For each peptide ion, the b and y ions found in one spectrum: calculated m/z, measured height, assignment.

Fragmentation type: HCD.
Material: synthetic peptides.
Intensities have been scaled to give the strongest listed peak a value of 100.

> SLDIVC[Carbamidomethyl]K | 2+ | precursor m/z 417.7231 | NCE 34
147.113 ... 17 y1
201.123 ... 46 b2
307.143 ... 100 y2
316.150 ... 11 b3
406.212 ... 35 y3
519.296 ... 13 y4
634.323 ... 38 y5
747.407 ... 2 y6

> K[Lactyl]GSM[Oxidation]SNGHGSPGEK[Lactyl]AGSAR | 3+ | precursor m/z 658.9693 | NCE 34
175.119 ... 20 y1
258.145 ... 27 b2
345.177 ... 15 b3
390.210 ... 17 y4
461.247 ... 31 y5
472.698 ... 14 b9(2+)
472.743 ... 35 y9(2+)
661.363 ... 20 y6
847.427 ... 19 y8
859.382 ... 23 y17(2+)
887.892 ... 19 y18(2+)
944.480 ... 100 y9
1031.512 ... 14 y10
1088.533 ... 52 y11

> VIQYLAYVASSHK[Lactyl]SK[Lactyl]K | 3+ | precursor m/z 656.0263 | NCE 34
147.113 ... 17 y1
213.160 ... 37 b2
341.218 ... 27 b3
347.229 ... 10 y2
386.222 ... 4 y5(2+)
429.738 ... 3 y6(2+)
434.261 ... 16 y3
473.254 ... 7 y7(2+)
504.282 ... 4 b4
508.772 ... 21 y8(2+)
558.306 ... 22 y9(2+)
617.366 ... 2 b5
634.377 ... 23 y4
639.838 ... 25 y10(2+)
666.851 ... 2 b12(2+)
675.357 ... 30 y11(2+)
688.403 ... 2 b6
731.899 ... 21 y12(2+)
771.436 ... 19 y5
813.430 ... 15 y13(2+)
858.468 ... 25 y6
877.460 ... 7 y14(2+)
945.500 ... 48 y7
1016.537 ... 100 y8
1115.605 ... 52 y9
1278.669 ... 33 y10
1349.706 ... 30 y11
1462.790 ... 10 y12
1625.853 ... 2 y13

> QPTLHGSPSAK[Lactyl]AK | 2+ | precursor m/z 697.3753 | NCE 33
147.113 ... 39 y1
218.150 ... 2 y2
226.119 ... 3 b2
327.166 ... 3 b3
409.224 ... 19 y8(2+)
418.266 ... 24 y3
440.250 ... 10 b4
488.746 ... 1 b10(2+)
577.309 ... 1 b5
976.485 ... 100 b10
1247.638 ... 7 b12

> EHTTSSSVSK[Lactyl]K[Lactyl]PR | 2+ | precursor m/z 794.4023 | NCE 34
175.119 ... 21 y1
267.109 ... 100 b2
368.156 ... 22 b3
472.288 ... 16 y3
672.404 ... 12 y4
729.881 ... 16 y12(2+)
759.436 ... 33 y5
945.536 ... 18 y7
1032.568 ... 35 y8
1119.600 ... 38 y9
1220.648 ... 74 y10
1321.696 ... 87 y11

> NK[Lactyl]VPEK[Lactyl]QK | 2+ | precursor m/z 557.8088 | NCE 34
147.113 ... 9 y1
275.171 ... 4 y2
315.166 ... 79 b2
351.195 ... 4 y5(2+)
414.235 ... 22 b3
475.287 ... 15 y3
604.330 ... 5 y4
701.383 ... 100 y5
800.451 ... 36 y6

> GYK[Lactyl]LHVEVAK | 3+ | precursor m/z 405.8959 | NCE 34
147.113 ... 100 y1
218.150 ... 66 y2
221.092 ... 11 b2
317.218 ... 26 y3
341.698 ... 60 y6(2+)
398.240 ... 11 y7(2+)
421.208 ... 14 b3
446.261 ... 34 y4
498.298 ... 27 y8(2+)
545.329 ... 47 y5
671.351 ... 5 b5
682.388 ... 44 y6
770.420 ... 5 b6
795.472 ... 13 y7

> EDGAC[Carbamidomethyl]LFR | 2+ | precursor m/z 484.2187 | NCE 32
175.119 ... 69 y1
245.077 ... 11 b2
298.155 ... 21 y4(2+)
302.098 ... 5 b3
322.187 ... 66 y2
333.673 ... 3 y5(2+)
435.271 ... 63 y3
595.302 ... 100 y4
646.250 ... 1 b6
666.339 ... 12 y5
723.361 ... 56 y6
838.388 ... 9 y7